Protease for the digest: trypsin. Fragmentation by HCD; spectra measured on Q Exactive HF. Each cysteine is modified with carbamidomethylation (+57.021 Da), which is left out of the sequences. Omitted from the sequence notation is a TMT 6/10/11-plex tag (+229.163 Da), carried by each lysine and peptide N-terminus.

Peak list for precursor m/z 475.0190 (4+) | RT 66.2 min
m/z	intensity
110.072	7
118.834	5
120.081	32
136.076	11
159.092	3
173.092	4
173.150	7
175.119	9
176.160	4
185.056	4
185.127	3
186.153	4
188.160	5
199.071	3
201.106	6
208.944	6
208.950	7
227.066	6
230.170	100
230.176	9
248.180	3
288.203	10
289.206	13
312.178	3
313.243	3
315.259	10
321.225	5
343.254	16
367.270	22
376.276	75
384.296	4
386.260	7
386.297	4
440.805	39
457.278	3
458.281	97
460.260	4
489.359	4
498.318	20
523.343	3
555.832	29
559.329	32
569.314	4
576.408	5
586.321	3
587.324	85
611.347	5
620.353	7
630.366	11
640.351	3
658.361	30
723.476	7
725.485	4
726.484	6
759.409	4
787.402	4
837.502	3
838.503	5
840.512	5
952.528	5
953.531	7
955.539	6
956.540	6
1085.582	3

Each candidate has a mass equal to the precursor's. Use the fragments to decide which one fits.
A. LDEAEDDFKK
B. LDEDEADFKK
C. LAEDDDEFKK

Which one? A, LDEAEDDFKK. Matched ions (b and y): 11 for A, 7 for B and 6 for C.

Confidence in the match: almost certain, 99%
Fragment matches: 120.081 -> Imm-F, 230.170 -> cleaved tag, 315.259 -> a1, 343.254 -> b1, 367.270 -> y2(2+), 376.276 -> y1, 440.805 -> y3(2+), 458.281 -> b2, 498.318 -> y4(2+), 555.832 -> y5(2+), 559.329 -> a3, 569.314 -> b3-H2O, 587.324 -> b3, 611.347 -> y6-H2O(2+), 620.353 -> y6(2+), 630.366 -> a4, 640.351 -> b4-H2O, 658.361 -> b4, 759.409 -> a5, 787.402 -> b5